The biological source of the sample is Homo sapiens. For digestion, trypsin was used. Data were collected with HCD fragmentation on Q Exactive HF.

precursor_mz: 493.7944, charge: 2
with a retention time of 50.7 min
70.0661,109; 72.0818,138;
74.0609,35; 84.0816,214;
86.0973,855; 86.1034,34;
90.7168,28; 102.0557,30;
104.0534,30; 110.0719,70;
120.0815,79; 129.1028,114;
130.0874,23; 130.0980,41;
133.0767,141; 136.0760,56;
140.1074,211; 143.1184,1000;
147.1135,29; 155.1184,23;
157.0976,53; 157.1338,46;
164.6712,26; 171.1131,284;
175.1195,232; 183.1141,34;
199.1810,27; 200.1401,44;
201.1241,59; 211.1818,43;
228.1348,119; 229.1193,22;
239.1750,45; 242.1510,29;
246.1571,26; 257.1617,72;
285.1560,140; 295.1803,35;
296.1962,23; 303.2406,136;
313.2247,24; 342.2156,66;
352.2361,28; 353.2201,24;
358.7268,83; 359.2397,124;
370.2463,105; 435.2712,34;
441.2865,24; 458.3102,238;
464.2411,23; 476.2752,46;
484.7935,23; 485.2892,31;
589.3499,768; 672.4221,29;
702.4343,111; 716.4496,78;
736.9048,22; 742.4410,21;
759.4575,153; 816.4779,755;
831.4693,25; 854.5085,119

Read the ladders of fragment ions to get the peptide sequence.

Since the precursor at m/z 493.7944 has charge 2+, its neutral mass is 985.574 Da.

The y series goes from the C-terminus, and its starting value is water plus a proton (19.018):
y1 175.1195: +156.1017 = R
y 359.2397: +184.1202 = a gap consistent with A + L/I
y 458.3102: +99.0705 = V
y 589.3499: +131.0397 = M
y 702.4343: +113.0844 = L/I
y 759.4575: +57.0232 = G
y 816.4779: +57.0204 = G
Whole peptide (MH+) minus the last y ion: 170.10 = a gap consistent with A + V, or G + L/I

Reading the b ions from the N-terminus, with a proton (1.007) as the start:
b2 171.1131: +170.1058 = a gap consistent with A + V, or G + L/I
b3 228.1348: +57.0217 = G
b4 285.1560: +57.0212 = G

Together the steps give <gap 170.1058>GGLMV<gap 184.1202>R, with each open stretch written as its mass. I and L are not distinguished.

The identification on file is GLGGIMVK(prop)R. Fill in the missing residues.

170.1058 Da is GL, whose residues add up to 170.106.
184.1202 Da is K(prop), whose residues add up to 184.121.
The peptide's calculated mass is 985.574 Da.

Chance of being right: 0.90
Fragment ions: 72.08: immonium V | 86.10: immonium L/I | 104.05: immonium M | 143.12: a2 | 171.11: b2 | 175.12: y1 | 200.14: a3 | 228.13: b3 | 257.16: a4 | 285.16: b4 | 295.18: y4^2 | 342.22: y2-17 | 359.24: y2 | 441.29: y3-17 | 458.31: y3 | 484.79: precursor-18^2 | 589.35: y4 | 702.43: y5 | 759.46: y6 | 816.48: y7